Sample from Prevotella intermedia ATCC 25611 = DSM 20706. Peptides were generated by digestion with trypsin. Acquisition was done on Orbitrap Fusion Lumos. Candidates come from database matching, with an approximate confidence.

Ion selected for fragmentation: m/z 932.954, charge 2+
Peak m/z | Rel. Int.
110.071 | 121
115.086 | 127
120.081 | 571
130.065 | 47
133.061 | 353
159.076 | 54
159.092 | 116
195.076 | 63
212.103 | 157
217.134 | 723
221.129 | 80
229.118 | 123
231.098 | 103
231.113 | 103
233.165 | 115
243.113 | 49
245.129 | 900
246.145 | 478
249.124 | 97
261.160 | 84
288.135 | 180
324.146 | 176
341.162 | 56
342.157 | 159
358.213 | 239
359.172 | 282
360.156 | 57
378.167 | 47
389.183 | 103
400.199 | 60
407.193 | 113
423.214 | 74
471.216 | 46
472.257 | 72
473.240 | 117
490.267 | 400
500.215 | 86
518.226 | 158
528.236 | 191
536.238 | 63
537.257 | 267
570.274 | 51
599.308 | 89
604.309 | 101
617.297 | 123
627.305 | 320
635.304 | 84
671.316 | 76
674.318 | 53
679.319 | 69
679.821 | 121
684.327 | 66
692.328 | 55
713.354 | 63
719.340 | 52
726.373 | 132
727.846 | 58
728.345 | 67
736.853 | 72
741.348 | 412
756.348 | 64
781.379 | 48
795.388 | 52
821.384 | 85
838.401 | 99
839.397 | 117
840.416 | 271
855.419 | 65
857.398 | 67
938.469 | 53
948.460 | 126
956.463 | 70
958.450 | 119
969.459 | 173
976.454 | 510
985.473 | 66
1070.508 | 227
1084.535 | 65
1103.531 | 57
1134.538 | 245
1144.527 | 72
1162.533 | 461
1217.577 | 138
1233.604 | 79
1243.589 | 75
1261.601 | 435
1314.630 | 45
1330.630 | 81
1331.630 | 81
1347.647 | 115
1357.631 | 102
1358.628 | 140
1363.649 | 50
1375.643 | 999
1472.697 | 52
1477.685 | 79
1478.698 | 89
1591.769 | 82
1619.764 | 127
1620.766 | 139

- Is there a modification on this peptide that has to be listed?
  No.

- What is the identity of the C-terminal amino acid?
  The residue is asparagine (N).

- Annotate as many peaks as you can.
  - 110.071: imm(H)
- 120.081: imm(F)
- 133.061: y1
- 159.076: b2
- 159.092: imm(W)
- 212.103: NP internal
- 217.134: PF-CO internal
- 221.129: TF-CO internal
- 229.118: y2-NH3
- 231.098: TE internal
- 231.113: TF-H2O internal
- 233.165: FI-CO internal
- 245.129: PF internal
- 246.145: y2
- 249.124: TF internal
- 261.160: FI internal
- 288.135: b3-H2O
- 324.146: HW internal
- 342.157: GFH internal
- 358.213: PFI internal
- 359.172: NPF internal
- 360.156: FTE-H2O internal
- 378.167: FTE internal
- 389.183: b4-H2O
- 400.199: WVN internal
- 407.193: b4
- 423.214: HWV internal
- 471.216: FHW internal
- 472.257: y4-H2O
- 473.240: y4-NH3
- 490.267: y4
- 518.226: b5-H2O
- 528.236: GFHW internal
- 536.238: b5
- 537.257: HWVN internal
- 604.309: y5
- 617.297: b6-H2O
- 635.304: b6
- 674.318: b7-H2O
- 679.319: b12-H2O++
- 692.328: b7
- 727.846: b13-H2O++
- 728.345: b13-NH3++
- 736.853: b13++
- 821.384: b8-H2O
- 839.397: b8
- 948.460: a9
- 958.450: b9-H2O
- 976.454: b9
- 1134.538: a10
- 1144.527: b10-H2O
- 1162.533: b10
- 1233.604: a11
- 1243.589: b11-H2O
- 1261.601: b11
- 1347.647: a12
- 1357.631: b12-H2O
- 1358.628: b12-NH3
- 1375.643: b12
- 1472.697: b13
- 1591.769: a14
- 1619.764: b14
- 1620.766: b14 13C

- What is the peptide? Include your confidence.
  GTFTEVGFHWVNPFIN
Probability: 99%
Other contenders: nothing close